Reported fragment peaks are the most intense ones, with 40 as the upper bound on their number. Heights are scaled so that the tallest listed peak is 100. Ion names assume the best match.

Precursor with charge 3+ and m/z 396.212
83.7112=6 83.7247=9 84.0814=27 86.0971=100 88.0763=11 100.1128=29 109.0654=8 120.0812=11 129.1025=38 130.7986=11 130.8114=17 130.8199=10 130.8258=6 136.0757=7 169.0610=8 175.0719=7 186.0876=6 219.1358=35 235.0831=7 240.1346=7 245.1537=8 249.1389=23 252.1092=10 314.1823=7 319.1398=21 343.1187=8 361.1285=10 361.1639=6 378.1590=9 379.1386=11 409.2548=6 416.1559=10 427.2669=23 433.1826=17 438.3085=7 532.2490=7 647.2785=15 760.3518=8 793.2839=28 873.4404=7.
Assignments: y2 +HY at 319.1398, y3 +N at 433.1826, y4 +V at 532.2490, y5 +D at 647.2785, y6 +I at 760.3518, y7 +L at 873.4404, b2 +GQ at 186.0876, b3 +K at 314.1823, b4 +L at 427.2669, y3-NH3 at 416.1559, b2-NH3 at 169.0610, b4-H2O at 409.2548, int. NH at 252.1092, K-NH3 immonium at 84.0814, L/I immonium at 86.0971, Y immonium at 136.0757
Proposed peptide: GQKLIDVNHY - 99%
Modifications: none; Chemical formula: C53H83N15O16; Matched intensity: 47%; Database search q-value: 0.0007; Source protein: Spectrin alpha chain, non-erythrocytic 1 (SPTAN1, Q13813); Residues: 635-644; Species: Homo sapiens; Observed mass: 1185.614 Da; Order taken from the database: G1-Q2, H9-Y10

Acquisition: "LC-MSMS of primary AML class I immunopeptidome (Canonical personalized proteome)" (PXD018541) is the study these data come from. Source organism: Homo sapiens. Sample details: material: leukemic blasts; clinical group: acute myeloid leukemia; extract: MHC class I peptides. No digest: the peptides were measured without adding a protease. Data were collected on Q Exactive HF.